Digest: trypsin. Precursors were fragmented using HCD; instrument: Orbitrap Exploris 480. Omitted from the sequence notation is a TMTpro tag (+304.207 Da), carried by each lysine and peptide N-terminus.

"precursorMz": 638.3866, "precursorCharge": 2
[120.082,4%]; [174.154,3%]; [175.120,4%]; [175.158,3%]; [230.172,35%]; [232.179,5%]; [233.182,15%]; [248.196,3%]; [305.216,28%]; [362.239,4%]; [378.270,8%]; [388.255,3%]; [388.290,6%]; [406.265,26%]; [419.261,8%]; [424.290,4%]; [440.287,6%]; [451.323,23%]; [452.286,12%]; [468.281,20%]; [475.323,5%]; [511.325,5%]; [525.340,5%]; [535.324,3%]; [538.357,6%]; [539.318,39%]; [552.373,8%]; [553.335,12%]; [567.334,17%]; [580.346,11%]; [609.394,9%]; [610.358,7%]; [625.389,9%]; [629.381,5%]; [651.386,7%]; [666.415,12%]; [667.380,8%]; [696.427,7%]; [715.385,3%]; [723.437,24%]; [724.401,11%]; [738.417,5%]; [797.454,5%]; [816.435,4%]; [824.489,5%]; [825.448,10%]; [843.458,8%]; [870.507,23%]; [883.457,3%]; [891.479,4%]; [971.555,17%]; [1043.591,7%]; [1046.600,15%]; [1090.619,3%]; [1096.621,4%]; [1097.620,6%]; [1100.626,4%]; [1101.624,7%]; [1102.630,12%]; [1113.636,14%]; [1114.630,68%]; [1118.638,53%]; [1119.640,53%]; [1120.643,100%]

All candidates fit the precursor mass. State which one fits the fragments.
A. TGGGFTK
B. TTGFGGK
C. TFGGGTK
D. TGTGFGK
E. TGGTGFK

TFGGGTK, listed as C. Ion types: b and y; matched: 6 for A, 4 for B, 12 for C, 4 for D and 4 for E.

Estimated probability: 0.99
Assignments: y1 = 451.32, y2 = 552.37, y3 = 609.39, y4 = 666.42, y5 = 723.44, y6 = 870.51, b1 = 406.27, b2 = 553.34, b3 = 610.36, b4 = 667.38, b5 = 724.40, b6 = 825.45, b2-H2O = 535.32, a1 = 378.27, a2 = 525.34, a6 = 797.45, parent-H2O++ = 629.38, imm F = 120.08, whole tag = 305.22